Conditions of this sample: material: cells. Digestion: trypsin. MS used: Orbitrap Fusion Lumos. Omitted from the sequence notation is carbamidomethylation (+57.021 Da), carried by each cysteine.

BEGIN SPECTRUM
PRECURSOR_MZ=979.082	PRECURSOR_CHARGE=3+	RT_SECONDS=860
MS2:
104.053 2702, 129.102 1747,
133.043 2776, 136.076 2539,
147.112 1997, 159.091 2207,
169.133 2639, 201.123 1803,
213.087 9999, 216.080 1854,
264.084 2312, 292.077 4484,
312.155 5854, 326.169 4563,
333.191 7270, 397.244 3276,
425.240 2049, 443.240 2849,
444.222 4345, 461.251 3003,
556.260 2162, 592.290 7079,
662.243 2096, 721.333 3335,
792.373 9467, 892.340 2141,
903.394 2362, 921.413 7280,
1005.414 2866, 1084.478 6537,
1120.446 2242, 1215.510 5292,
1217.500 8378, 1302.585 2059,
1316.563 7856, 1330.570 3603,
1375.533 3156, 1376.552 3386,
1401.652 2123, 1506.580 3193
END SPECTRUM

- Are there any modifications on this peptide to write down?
  Nope.

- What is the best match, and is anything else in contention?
  VPDITECKEEDIMCMYEAEMQWK, probability 99%

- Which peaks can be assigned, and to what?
  147.112 = y1 +K, 333.191 = y2 +W, 461.251 = y3 +Q, 592.290 = y4 +M, 721.333 = y5 +E, 792.373 = y6 +A, 921.413 = y7 +E, 1084.478 = y8 +Y, 1215.510 = y9 +M, 1375.533 = y10 +C, 1506.580 = y11 +M, 312.155 = b3 +VPD, 425.240 = b4 +I, 1316.563 = b11, 129.102 = y1-H2O, 443.240 = y3-H2O, 444.222 = y3-NH3, 903.394 = y7-H2O, 169.133 = a2, 397.244 = a4, 213.087 = internal PD, 264.084 = internal MC-CO, 292.077 = internal MC, 326.169 = internal PDI, 556.260 = internal PDITE, 104.053 = immonium M, 133.043 = immonium C(cam), 136.076 = immonium Y, 159.091 = immonium W

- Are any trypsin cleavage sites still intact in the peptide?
  Yes, 1; the enzyme did not cut after K8.

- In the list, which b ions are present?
  b3, b4 and b11.